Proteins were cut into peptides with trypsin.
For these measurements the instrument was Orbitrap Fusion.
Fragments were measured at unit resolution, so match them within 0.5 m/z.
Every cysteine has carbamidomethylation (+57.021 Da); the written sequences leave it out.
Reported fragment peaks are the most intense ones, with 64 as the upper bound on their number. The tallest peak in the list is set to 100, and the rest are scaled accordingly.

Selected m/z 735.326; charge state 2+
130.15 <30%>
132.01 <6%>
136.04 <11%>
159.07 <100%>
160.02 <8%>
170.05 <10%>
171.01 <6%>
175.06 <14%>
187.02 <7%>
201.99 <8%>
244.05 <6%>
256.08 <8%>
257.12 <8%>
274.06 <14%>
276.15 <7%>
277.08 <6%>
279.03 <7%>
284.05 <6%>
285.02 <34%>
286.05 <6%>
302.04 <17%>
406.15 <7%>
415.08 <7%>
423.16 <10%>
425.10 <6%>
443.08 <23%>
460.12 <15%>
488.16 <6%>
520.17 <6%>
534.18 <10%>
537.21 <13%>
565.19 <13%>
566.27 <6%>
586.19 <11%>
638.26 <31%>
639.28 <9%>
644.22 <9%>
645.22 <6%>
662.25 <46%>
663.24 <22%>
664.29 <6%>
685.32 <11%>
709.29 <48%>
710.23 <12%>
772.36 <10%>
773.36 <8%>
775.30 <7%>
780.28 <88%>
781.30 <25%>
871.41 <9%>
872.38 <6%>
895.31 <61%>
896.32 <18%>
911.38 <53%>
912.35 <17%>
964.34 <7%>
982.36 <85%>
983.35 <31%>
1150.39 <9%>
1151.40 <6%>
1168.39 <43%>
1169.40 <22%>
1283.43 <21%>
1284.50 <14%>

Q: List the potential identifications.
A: WDWSDAATNFTR
Certainty: very high, 99%

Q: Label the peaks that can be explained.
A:
780.28,y7
982.36,y9
895.31,y8
709.29,y6
662.25,a5
1168.39,y10
638.26,y5
983.35,y9 M+1
781.30,y7 M+1
1169.40,y10 M+1
1283.43,y11
896.32,y8 M+1
302.04,b2
460.12,a3
175.06,y1
1284.50,y11 M+1
274.06,a2
537.21,y4
710.23,y6 M+1
423.16,y3
1150.39,y10-H2O
639.28,y5 M+1
276.15,y2
406.15,y3-NH3
964.34,y9-H2O
488.16,b3
520.17,y4-NH3
284.05,b2-H2O

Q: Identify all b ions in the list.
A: b2 and b3.

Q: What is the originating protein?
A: Hemolysin-type calcium-binding region (Tery_0419, Q119E3), residues 531 to 542.